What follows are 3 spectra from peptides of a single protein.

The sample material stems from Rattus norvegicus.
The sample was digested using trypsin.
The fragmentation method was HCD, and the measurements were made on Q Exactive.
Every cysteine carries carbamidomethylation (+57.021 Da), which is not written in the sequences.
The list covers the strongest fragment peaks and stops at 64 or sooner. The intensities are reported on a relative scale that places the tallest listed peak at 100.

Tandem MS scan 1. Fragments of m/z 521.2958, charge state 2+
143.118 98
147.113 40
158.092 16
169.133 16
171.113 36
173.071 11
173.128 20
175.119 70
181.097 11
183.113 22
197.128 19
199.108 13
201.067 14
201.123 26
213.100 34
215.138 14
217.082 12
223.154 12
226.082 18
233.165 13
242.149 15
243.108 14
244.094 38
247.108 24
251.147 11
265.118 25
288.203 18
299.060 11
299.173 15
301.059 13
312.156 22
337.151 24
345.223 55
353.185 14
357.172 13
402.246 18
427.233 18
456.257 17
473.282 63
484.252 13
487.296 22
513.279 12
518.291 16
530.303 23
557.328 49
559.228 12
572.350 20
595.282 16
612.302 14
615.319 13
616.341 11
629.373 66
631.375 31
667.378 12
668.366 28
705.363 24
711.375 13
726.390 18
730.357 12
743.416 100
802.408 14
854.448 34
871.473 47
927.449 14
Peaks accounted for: 143.118 (a2+), 158.092 (y1-NH3+), 171.113 (b2+), 175.119 (y1+), 242.149 (int(LQ)), 243.108 (int(QN)), 288.203 (y2+), 299.173 (b3+), 345.223 (y3+), 456.257 (y4-NH3+), 473.282 (y4+), 572.350 (y5+), 629.373 (y6+), 726.390 (y7-NH3+), 743.416 (y7+), 854.448 (y8-NH3+), 871.473 (y8+)
What it could be:
- GLQNGVQGLR [almost certain]

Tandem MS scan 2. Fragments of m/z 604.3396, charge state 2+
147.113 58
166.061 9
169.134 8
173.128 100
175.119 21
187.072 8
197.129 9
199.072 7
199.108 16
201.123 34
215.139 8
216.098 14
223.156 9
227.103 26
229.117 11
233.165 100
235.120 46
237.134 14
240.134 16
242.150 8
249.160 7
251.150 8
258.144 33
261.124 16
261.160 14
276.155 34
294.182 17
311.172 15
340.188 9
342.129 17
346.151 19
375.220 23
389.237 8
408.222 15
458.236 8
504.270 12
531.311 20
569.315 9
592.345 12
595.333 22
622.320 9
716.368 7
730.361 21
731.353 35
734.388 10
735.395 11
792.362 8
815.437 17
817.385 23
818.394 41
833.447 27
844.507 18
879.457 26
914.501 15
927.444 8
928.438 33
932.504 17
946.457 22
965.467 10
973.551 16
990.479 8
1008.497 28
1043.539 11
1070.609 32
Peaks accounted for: 147.113 (y1+), 235.120 (b2+), 258.144 (y2-H2O+), 276.155 (y2+), 340.188 (int(PEL)), 346.151 (b3-H2O+), 375.220 (y3+), 408.222 (b8-H2O++), 531.311 (y5+), 595.333 (p-H2O++), 716.368 (b7-H2O+), 734.388 (b7+), 815.437 (b8-H2O+), 833.447 (b8+), 844.507 (y8+), 914.501 (b9-H2O+), 932.504 (b9+), 973.551 (y9+), 1043.539 (b10-H2O+), 1070.609 (y10+)
What it could be:
- HPELSIGVVEK [almost certain]

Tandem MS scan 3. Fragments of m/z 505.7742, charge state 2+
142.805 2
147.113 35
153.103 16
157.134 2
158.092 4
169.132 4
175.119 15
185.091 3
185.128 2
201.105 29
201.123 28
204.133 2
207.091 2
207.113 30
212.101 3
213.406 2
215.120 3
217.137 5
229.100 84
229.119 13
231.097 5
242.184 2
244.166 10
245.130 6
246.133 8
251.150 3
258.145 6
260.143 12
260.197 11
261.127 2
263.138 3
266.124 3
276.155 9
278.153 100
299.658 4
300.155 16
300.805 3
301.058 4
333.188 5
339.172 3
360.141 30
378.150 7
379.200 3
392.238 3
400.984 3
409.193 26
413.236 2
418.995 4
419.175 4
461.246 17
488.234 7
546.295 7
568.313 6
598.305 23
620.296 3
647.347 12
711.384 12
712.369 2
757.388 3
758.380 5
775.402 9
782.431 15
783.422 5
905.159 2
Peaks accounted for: 158.092 (y1-NH3+), 175.119 (y1+), 201.123 (a2+), 229.119 (b2+), 299.658 (y5++), 300.155 (b3+), 333.188 (y3+), 413.236 (b4+), 461.246 (y4+), 598.305 (y5+), 711.384 (y6+), 782.431 (y7+)
What it could be:
- DLALHQTGR [almost certain]

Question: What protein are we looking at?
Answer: L-2-hydroxyglutarate dehydrogenase, mitochondrial (L2hgdh, D3ZVS2).

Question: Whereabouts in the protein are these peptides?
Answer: HPELSIGVVEK (71-81), DLALHQTGR (84-92), GLQNGVQGLR (156-165).

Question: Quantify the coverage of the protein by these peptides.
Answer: Residues covered: 30; residues in the protein: 471; coverage: 6%.